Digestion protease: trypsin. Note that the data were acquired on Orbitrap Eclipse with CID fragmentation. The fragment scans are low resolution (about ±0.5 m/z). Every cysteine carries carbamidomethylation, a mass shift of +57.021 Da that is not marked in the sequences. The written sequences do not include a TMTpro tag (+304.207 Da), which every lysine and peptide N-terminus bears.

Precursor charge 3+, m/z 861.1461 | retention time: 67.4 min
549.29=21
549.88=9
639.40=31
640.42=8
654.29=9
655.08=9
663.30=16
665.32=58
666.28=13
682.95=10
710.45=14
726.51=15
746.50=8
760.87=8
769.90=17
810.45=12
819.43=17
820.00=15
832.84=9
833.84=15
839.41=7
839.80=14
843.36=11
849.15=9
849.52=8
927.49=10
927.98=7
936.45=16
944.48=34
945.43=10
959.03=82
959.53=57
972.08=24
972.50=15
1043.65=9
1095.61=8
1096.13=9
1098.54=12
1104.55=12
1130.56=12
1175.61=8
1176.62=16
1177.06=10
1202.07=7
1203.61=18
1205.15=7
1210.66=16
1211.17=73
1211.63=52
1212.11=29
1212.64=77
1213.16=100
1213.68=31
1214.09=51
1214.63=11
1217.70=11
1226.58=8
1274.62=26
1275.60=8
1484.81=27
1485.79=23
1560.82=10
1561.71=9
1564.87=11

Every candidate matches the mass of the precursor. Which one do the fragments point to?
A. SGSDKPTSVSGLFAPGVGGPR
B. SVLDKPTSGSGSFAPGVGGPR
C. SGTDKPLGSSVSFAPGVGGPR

C, peptide SGTDKPLGSSVSFAPGVGGPR.

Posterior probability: 0.99
Peak identities:
| m/z | ion |
|---|---|
| 639.40 | y7+ |
| 710.45 | y8+ |
| 944.48 | y10+ |
| 1043.65 | y11+ |
| 1130.56 | y12+ |
| 1217.70 | y13+ |
| 1274.62 | y14+ |
| 1484.81 | y16+ |
| 959.03 | y17++ |
| 1095.61 | y20++ |
| 665.32 | b4+ |
| 549.29 | b5++ |
| 654.29 | b7++ |
| 682.95 | b8++ |
| 726.51 | b9++ |
| 769.90 | b10++ |
| 819.43 | b11++ |
| 936.45 | b13++ |
| 972.08 | b14++ |
| 1098.54 | b17++ |
| 839.41 | y9-H2O+ |
| 1176.62 | b6-H2O+ |
| 810.45 | b11-H2O++ |
| 927.49 | y10-NH3+ or b13-H2O++ |
| 640.42 | y7+ iso1 |
| 666.28 | b4+ iso1 |
| 945.43 | y10+ iso1 |
| 1275.60 | y14+ iso1 |
| 1485.79 | y16+ iso1 |